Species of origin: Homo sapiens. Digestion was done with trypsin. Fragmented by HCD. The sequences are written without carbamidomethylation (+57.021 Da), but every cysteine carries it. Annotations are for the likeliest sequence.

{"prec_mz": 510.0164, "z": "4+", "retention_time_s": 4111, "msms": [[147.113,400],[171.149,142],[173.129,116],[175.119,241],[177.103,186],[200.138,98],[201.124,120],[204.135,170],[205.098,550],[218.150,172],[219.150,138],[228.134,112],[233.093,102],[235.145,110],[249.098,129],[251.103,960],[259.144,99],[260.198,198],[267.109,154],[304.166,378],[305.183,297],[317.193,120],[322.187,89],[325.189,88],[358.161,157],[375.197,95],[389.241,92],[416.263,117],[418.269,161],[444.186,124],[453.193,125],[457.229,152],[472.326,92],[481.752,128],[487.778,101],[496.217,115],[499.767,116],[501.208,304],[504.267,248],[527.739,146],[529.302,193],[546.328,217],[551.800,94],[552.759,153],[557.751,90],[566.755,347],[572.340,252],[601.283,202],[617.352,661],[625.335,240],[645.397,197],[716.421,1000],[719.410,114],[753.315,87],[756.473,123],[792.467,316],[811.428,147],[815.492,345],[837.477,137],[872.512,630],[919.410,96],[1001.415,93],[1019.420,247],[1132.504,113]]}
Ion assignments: y1 at 147.113, y2 at 204.135, y3 at 305.183, y4 at 418.269, y5 at 546.328, y6 at 645.397, y7 at 792.467, b2 at 267.109, b8++ at 453.193, b9 at 1019.420, b10 at 1132.504, b10++ at 566.755, y4-NH3++ at 201.124, y5-NH3 at 529.302, b2-H2O at 249.098, b8-H2O++ at 444.186, b9-H2O at 1001.415, b9-H2O++ at 501.208, b10-H2O++ at 557.751
Assignment: EHLGHESDNLLFVQITGK
Confidence in the match: firm
Calculated mass: 2036.0327 Da; Precursor mass error: +1.9 ppm; Bonds covered: 11 of 17; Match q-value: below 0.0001; From protein: Anamorsin (CIAPIN1, Q6FI81); Protein's organism: Homo sapiens
Likely also present: KDEDIPLFPVQTK, 3+, precursor 510.61. Ions: y5 at 572.340, b5 at 601.283, y6 at 719.410, b7 at 811.428